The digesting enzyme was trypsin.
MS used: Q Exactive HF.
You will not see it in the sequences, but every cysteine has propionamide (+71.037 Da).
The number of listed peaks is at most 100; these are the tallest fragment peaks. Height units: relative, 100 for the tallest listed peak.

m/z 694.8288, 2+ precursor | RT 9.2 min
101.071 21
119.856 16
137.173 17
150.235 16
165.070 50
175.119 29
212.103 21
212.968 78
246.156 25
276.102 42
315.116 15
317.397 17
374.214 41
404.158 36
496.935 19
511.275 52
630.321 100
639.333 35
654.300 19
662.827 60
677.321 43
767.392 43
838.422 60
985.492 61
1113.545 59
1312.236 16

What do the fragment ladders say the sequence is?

Neutral mass 1387.643 Da (precursor m/z 694.8288, 2+).

The y-ion series, read from the C-terminus, with a start of 19.018 (water plus a proton):
y1 175.119: +156.101 = R
y2 246.156: +71.037 = A
y3 374.214: +128.058 = Q
y4 511.275: +137.061 = H
y5 639.333: +128.058 = Q
y6 767.392: +128.059 = Q
y7 838.422: +71.030 = A
y8 985.492: +147.070 = F
y9 1113.545: +128.053 = Q
From the end of the y ladder to the whole peptide (MH+): 275.11 = tentatively C(+71.04) + T, or M(+15.99) + Q, order unknown

b series (read from the N-terminus; start 1.007, a proton):
b2 276.102: +275.095 = tentatively C(+71.04) + T, or M(+15.99) + Q, order unknown
b3 404.158: +128.056 = Q

Combined: [275.095]QFAQQHQAR. These steps give only the mass of each gap.

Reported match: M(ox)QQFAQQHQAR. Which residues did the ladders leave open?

The gap of 275.095 is M(ox)Q, calculated 275.094.
Peptide mass: 1387.642 Da (calculated).

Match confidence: 99%
Ions assigned: 101.07 imm. Q, 175.12 y1, 212.10 b2-CH4SO, 246.16 y2, 276.10 b2, 374.21 y3, 404.16 b3, 511.28 y4, 639.33 y5, 662.83 parent-CH4SO(2+), 767.39 y6, 838.42 y7, 985.49 y8, 1113.55 y9